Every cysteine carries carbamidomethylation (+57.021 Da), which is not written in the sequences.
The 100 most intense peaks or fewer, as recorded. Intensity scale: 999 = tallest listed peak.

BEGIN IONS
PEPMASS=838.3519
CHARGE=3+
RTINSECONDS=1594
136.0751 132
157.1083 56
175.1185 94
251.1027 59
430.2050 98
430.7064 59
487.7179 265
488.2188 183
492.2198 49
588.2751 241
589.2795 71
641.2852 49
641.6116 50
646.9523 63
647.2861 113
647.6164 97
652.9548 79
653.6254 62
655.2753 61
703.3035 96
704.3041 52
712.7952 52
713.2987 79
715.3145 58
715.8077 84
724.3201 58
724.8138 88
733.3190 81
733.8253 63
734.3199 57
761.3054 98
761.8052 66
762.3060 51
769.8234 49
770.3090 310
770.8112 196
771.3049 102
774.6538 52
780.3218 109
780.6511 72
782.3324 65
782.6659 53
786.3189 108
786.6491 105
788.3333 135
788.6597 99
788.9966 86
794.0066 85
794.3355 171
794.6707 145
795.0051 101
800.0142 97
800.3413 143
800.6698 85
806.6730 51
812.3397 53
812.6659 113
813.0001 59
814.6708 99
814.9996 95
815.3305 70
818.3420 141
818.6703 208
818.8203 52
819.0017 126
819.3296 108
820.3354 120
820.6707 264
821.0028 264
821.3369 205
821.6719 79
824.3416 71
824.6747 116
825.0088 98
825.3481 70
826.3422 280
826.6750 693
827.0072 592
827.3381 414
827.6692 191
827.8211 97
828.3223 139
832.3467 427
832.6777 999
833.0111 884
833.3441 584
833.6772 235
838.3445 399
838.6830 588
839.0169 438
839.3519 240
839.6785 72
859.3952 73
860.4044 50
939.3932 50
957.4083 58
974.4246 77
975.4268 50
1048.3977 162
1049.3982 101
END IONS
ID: DYYDRGYDRGYDDRDYYSR
Reliability: 99%
Formula: C109H145N31O39 | Precursor mass error: +0.9 ppm | Explained intensity: 52% | Cleavages seen: 9 of 18 | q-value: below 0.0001 | From protein: Transformer-2 protein homolog beta (TRA2B, P62995) | Species: Homo sapiens | Observed mass: 2512.034 Da | Order not shown by the fragments: D1-G6, Y7-D8, G10-Y11, Y16-S18
Peak annotations: immonium Y (136.08), y(1)-H2O (157.11), y(1) (175.12), a(2) (251.10), y(6)(2+) (430.21), y(6)(2+) M+1 (430.71), y(7)(2+) (487.72), y(7)(2+) M+1 (488.22), int. YDRG (492.22), y(4) (588.28), y(4) M+1 (589.28), y(10)(2+) (655.28), y(5) (703.30), y(5) M+1 (704.30), b(11)(2+) (712.80), b(11)(2+) M+1 (713.30), y(11)-H2O(2+) (724.32), y(11)-NH3(2+) (724.81), y(11)(2+) (733.32), y(11)(2+) M+1 (733.83), b(12)-H2O(2+) (761.31), b(12)-H2O(2+) M+1 (761.81), b(12)-H2O(2+) M+2 (762.31), b(6) (770.31), y(12)-NH3(2+) (782.33), b(13)-H2O(2+) (818.82), b(13)(2+) (827.82), b(13)(2+) M+1 (828.32), parent-H2O(3+) (832.35), parent-NH3(3+) (832.68), parent-NH3(3+) M+1 (833.01), parent-NH3(3+) M+2 (833.34), parent-NH3(3+) M+3 (833.68), parent(3+) (838.34), parent(3+) M+1 (838.68), parent(3+) M+2 (839.02), parent(3+) M+3 (839.35), y(6) (859.40), y(6) M+1 (860.40), y(7)-NH3 (957.41), y(7) (974.42), y(7) M+1 (975.43), b(8) (1048.40), b(8) M+1 (1049.40)

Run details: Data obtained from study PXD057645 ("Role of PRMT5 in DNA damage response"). The sample material stems from Homo sapiens. The peptides come from proteins digested with trypsin. These are HCD spectra acquired on Orbitrap Exploris 240.